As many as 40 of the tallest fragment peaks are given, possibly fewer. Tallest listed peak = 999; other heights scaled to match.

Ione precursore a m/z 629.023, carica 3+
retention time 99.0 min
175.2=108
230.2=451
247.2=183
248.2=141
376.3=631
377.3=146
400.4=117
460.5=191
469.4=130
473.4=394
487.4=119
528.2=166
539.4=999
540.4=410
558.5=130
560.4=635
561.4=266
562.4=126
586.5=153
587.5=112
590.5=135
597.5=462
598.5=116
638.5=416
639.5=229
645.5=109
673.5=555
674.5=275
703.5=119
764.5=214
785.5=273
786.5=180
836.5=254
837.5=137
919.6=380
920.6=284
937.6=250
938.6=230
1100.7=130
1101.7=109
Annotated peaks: 376.3 = y_1; 539.4 = y_2; 638.5 = y_3; 785.5 = y_4; 560.4 = b_3; 673.5 = b_4; 836.5 = b_5; 937.6 = b_6; 469.4 = b_6(2+); 1100.7 = b_7; 919.6 = b_6-18; 460.5 = b_6-18(2+); 645.5 = a_4; 377.3 = y_1 M+1; 540.4 = y_2 M+1; 561.4 = b_3 M+1; 639.5 = y_3 M+1; 674.5 = b_4 M+1; 786.5 = y_4 M+1; 837.5 = b_5 M+1; 920.6 = b_6-18 M+1; 1101.7 = b_7 M+1
Suggested sequence: (tmt)-TTQIYTYFVYK(tmt) (confident, 99%)
Formula: C86[13C]8H139N15[15N]2O23
Monoisotopic mass: 1884.0439 Da
Explained intensity: 67%
Bond coverage: 8 of 10
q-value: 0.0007
Species: Homo sapiens
Measured neutral mass: 1884.047 Da
Residues whose order the peaks leave open: T1-Q3

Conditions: The sample analysed here came from Homo sapiens. The proteins underwent trypsin digestion. Setup: Orbitrap Fusion, HCD. MS2 resolution: low (0.5 m/z tolerance).